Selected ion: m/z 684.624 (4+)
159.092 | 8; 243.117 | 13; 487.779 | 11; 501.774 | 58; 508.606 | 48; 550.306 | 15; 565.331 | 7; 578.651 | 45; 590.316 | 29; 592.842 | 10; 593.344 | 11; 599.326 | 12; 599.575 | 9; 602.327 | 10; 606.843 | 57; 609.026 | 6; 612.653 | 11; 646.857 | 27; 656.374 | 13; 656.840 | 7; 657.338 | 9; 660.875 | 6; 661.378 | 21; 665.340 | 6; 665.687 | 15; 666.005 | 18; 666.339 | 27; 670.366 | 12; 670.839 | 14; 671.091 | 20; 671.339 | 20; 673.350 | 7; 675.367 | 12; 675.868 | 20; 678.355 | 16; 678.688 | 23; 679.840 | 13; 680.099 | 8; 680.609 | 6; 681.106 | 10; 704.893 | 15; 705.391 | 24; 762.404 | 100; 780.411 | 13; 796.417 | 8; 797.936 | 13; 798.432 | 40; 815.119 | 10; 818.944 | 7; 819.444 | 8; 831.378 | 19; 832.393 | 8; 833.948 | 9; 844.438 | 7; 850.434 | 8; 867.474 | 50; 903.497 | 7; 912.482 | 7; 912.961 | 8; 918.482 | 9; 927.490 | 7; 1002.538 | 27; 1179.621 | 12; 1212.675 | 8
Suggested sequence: YEHKLFLAPLPC(cam)TELSLGQHLLR
Probability: 0.90
PTMs: carbamidomethylation on C12 | Molecular formula: C126H199N33O33S | Share of listed intensity explained: 43% | Backbone bonds with an ion: 6 of 22
Peaks accounted for:
501.77 → b(8)++
508.61 → y(13)+++
550.31 → b(9)++
578.65 → y(15)+++
602.33 → y(16)+++
606.84 → b(10)++
646.86 → b(11)-NH3++
762.40 → y(13)++
815.12 → y(21)+++
818.94 → y(14)++
819.44 → y(14)++ iso1
850.43 → b(14)++
867.47 → y(15)++
1002.54 → b(8)
1212.68 → b(10)

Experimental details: Experimental condition: run type: standard. Frag. method: HCD. The sample consists of synthetic peptides.